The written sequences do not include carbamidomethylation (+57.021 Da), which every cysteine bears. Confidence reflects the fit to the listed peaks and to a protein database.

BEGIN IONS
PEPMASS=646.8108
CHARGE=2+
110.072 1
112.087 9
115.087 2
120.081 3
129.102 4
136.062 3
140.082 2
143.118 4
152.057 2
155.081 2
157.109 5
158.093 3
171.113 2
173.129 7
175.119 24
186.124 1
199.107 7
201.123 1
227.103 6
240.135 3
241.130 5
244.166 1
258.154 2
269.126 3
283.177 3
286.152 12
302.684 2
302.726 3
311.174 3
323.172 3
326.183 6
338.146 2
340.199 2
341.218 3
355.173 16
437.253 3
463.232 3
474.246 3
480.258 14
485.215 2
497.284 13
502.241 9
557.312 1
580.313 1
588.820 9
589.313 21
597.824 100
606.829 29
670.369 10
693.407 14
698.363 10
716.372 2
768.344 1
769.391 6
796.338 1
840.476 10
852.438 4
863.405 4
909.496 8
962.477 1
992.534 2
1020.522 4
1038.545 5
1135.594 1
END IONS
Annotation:
m/z 112.087: immonium R-NH3
m/z 120.081: immonium F
m/z 155.081: int PG
m/z 157.109: y1-H2O
m/z 158.093: y1-NH3
m/z 175.119: y1
m/z 258.154: a2
m/z 269.126: b2-NH3
m/z 286.152: b2
m/z 323.172: int PGPA
m/z 326.183: y3-NH3
m/z 355.173: b3-H3PO4
m/z 480.258: y5-NH3
m/z 497.284: y5
m/z 502.241: b4-H3PO4
m/z 597.824: parent-H3PO4^2
m/z 693.407: y7
m/z 698.363: b6-H3PO4
m/z 768.344: a6
m/z 796.338: b6
m/z 840.476: y8
m/z 852.438: b8-H3PO4
m/z 909.496: y9-H3PO4
m/z 1020.522: b10-H3PO4
m/z 1038.545: y10-H3PO4
Leading candidate: RES(+79.97)FPVPGPAR, probability 99%
Chemical formula: C54H86N17O18P | Theoretical neutral mass: 1291.6074 Da | Explained intensity: 63% | Backbone bonds with an ion: 5 of 10 | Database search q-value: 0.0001 | Species: Neurospora crassa | Observed mass: 1291.607 Da

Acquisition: The sample under study is from Neurospora crassa. Experimental condition: strain: FGSC 2489; genotype: wild type; medium: Vogel's salts, pre-grown on 2% sucrose; treatment: D-xylose; dose: 2 mM; time: 2 minute; extract: IMAC phosphopeptide enrichment. The peptides come from proteins digested with trypsin. Instrument | Q Exactive.